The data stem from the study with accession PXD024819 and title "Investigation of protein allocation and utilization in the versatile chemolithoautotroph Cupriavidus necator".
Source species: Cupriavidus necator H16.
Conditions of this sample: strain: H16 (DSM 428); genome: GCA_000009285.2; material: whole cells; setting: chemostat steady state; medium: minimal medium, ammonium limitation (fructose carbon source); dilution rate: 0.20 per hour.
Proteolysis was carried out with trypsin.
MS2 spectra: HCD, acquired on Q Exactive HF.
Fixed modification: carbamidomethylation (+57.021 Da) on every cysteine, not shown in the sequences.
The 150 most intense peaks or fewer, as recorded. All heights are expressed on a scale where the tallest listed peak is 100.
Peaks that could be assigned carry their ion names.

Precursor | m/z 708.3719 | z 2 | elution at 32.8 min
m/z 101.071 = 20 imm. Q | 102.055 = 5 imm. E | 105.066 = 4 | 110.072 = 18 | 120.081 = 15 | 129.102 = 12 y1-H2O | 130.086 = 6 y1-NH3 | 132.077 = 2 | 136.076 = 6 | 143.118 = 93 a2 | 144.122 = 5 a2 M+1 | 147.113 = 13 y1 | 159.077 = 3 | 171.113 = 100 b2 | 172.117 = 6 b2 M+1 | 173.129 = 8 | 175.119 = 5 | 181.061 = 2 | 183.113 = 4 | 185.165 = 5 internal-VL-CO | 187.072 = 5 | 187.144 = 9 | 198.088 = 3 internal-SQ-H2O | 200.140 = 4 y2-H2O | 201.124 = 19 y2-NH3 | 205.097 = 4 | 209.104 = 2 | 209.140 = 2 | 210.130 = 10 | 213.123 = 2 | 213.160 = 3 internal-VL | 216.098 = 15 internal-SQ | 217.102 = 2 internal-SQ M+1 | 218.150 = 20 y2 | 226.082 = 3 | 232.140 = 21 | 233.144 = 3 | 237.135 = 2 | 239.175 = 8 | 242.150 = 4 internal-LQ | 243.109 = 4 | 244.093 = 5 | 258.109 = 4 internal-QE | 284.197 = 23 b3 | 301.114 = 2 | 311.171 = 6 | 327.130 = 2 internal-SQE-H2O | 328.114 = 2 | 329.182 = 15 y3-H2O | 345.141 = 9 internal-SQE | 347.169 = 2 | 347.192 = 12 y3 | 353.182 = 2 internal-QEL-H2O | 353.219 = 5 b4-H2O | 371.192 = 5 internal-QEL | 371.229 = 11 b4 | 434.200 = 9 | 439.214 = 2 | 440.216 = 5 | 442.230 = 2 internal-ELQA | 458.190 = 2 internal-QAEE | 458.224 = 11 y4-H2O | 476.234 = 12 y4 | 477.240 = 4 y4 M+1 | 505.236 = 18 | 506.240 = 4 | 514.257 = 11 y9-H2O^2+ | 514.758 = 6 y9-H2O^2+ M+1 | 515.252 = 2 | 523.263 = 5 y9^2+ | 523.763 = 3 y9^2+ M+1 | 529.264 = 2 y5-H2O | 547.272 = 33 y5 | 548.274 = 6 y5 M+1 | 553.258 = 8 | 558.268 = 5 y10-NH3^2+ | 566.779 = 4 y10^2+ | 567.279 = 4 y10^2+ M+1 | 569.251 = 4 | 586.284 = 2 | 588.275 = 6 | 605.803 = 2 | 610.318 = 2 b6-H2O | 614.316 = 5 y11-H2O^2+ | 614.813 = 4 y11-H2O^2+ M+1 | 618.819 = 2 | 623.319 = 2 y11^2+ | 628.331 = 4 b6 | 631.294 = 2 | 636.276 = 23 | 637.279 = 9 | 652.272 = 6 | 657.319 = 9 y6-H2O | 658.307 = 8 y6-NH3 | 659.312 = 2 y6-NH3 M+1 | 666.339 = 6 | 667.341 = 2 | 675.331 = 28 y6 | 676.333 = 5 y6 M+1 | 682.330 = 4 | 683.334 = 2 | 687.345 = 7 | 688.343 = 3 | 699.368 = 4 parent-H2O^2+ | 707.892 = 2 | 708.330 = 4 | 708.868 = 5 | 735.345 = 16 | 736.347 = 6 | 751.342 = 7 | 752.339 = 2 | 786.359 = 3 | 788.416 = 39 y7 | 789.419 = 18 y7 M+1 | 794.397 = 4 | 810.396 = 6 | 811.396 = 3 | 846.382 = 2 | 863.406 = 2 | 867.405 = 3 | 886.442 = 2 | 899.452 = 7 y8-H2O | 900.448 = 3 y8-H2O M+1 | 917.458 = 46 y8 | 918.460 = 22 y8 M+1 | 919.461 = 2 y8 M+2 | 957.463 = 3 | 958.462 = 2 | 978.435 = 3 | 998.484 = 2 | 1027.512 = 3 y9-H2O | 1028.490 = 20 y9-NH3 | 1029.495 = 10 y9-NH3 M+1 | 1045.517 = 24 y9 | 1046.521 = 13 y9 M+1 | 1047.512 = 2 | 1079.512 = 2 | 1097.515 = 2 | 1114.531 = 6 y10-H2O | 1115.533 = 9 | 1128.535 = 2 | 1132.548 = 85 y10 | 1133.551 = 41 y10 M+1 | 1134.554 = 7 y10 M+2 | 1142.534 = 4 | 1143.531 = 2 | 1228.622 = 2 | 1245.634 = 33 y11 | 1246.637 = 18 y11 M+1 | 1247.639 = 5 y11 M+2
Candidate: AVLSQELQAEEAK (0.99)
PTMs: none
Formula: C60H102N16O23
Monoisotopic mass: 1414.7304 Da
Precursor error: -0.8 ppm
Intensity explained: 73%
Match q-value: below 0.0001
Protein: DUF4124 domain-containing protein (H16_A2334, Q0K991)
Position in protein: 124-136
Protein's organism: Cupriavidus necator
Precursor neutral mass: 1414.729 Da
Order taken from the database: A1-V2